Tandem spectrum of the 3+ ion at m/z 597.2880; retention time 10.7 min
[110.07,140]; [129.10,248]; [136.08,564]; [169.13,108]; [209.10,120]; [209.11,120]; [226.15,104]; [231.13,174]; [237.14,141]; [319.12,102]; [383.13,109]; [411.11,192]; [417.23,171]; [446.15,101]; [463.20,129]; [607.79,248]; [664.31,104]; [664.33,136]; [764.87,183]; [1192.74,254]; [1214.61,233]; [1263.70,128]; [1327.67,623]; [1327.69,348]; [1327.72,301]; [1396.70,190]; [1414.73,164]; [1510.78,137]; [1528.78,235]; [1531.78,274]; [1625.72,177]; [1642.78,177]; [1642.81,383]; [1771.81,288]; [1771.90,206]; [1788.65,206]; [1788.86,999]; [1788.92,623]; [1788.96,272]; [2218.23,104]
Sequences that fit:
1. KPVM(ox)DDQRDLISNNE (0.90)
PTMs: oxidation on M4; Calculated monoisotopic mass: 1788.8312 Da; Error: +6.1 ppm; Share of listed intensity explained: 19%; Backbone bonds with an ion: 5 of 14; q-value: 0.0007; Protein: HLA class II histocompatibility antigen gamma chain (CD74, P04233); Position in protein: 14-28; Protein's organism: Homo sapiens; Precursor neutral mass: 1788.842 Da; Residues the ladder does not order: K1-P2, V3-L10, S12-N13
Identified fragments: b2 (226.15), y4-NH3 (446.15), b10++ (607.79), b11++ (664.33), b13++ (764.87), b11 (1327.67), b12-H2O (1396.70), b14 (1642.78)

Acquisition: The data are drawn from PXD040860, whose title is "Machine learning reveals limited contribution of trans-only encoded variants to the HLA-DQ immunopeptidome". The sample was taken from Homo sapiens. The sample: run type: fraction series; strain: IHW09031; material: HLA-homozygous B lymphoblastoid cells; medium: RPMI with 15% fetal bovine serum and sodium pyruvate; extract: HLA-DQ-bound peptides (SPVL3 antibody affinity eluate); fraction: RP-HPLC fraction 19. Which protease was used? None; the peptides were measured undigested. Source instrument: TripleTOF 5600.